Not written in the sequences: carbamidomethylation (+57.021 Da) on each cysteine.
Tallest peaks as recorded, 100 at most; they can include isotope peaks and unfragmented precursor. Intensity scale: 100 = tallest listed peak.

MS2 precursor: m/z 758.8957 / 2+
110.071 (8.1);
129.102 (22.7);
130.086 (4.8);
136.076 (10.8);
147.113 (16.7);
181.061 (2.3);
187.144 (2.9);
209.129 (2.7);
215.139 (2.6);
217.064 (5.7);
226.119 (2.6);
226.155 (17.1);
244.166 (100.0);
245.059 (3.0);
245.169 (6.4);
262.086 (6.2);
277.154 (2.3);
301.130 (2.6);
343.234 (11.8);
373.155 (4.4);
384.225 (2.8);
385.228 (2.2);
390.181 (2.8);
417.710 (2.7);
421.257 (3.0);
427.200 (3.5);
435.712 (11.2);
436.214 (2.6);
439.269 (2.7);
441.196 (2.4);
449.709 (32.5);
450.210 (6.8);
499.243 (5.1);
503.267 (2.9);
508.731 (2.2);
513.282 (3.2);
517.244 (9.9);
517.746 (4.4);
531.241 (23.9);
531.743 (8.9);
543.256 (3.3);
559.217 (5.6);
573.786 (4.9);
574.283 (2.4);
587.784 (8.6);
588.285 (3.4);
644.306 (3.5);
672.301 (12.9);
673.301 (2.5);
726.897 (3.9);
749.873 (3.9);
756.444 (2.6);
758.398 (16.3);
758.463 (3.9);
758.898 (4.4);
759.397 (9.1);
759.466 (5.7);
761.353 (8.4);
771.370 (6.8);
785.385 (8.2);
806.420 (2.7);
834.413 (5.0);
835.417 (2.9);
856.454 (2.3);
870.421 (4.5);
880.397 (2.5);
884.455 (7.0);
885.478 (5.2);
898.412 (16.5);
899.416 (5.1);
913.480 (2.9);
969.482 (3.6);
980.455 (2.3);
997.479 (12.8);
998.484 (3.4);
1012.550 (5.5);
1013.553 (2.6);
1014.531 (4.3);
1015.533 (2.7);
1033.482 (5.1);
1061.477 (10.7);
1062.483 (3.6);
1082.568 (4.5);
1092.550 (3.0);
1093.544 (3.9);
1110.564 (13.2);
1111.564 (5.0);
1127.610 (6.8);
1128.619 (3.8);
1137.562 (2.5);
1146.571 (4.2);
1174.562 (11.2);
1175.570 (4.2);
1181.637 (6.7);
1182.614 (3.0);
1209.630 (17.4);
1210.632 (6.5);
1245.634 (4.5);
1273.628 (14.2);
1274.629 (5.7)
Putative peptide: M[Oxidation]NKLEEHYIVPK, 0.99
Modifications: oxidation on M1; Theoretical neutral mass: 1515.7756 Da; Precursor mass error: +0.9 ppm; Share of listed intensity explained: 72%; Observed mass: 1515.777 Da
Identified fragments:
m/z 147.113: y_1 +K
m/z 244.166: y_2 +P
m/z 343.234: y_3 +V
m/z 756.444: y_6 +HYI
m/z 885.478: y_7 +E
m/z 1014.531: y_8 +E
m/z 1127.610: y_9 +L
m/z 262.086: b_2 +M[Oxidation]N
m/z 390.181: b_3 +K
m/z 503.267: b_4 +L
m/z 761.353: b_6 +EE
m/z 898.412: b_7 +H
m/z 449.709: b_7^2
m/z 1061.477: b_8 +Y
m/z 531.241: b_8^2
m/z 1174.562: b_9 +I
m/z 587.784: b_9^2
m/z 1273.628: b_10 +V
m/z 129.102: y_1-H2O
m/z 130.086: y_1-NH3
m/z 226.155: y_2-H2O
m/z 245.059: b_2-NH3
m/z 373.155: b_3-NH3
m/z 439.269: b_4-CH4SO
m/z 834.413: b_7-CH4SO
m/z 880.397: b_7-H2O
m/z 441.196: b_7-NH3^2
m/z 997.479: b_8-CH4SO
m/z 1110.564: b_9-CH4SO
m/z 1209.630: b_10-CH4SO
m/z 870.421: a_7
m/z 1033.482: a_8
m/z 1146.571: a_9
m/z 1245.634: a_10
m/z 726.897: precursor-CH4SO^2
m/z 758.898: precursor^2
m/z 277.154: internal YI
m/z 301.130: internal HY
m/z 513.282: internal HYIV
m/z 543.256: internal EHYI
m/z 559.217: internal EEHY
m/z 110.071: imm H
m/z 136.076: imm Y
m/z 245.169: y_2 iso1
m/z 450.210: b_7^2 iso1
m/z 531.743: b_8^2 iso1
m/z 588.285: b_9^2 iso1
m/z 835.417: b_7-CH4SO iso1
m/z 899.416: b_7 iso1
m/z 998.484: b_8-CH4SO iso1
m/z 1015.533: y_8 iso1
m/z 1062.483: b_8 iso1
m/z 1111.564: b_9-CH4SO iso1
m/z 1128.619: y_9 iso1
m/z 1175.570: b_9 iso1
m/z 1210.632: b_10-CH4SO iso1
m/z 1274.629: b_10 iso1

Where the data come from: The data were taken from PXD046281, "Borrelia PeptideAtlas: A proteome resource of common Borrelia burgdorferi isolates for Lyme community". organism=Borreliella burgdorferi. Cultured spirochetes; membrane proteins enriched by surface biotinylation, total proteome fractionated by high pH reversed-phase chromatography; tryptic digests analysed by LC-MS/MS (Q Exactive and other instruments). Sample conditions: run type: fraction series; strain: B31-5A4; extract: total proteome, high pH reversed-phase fractionation; fraction: fraction 1.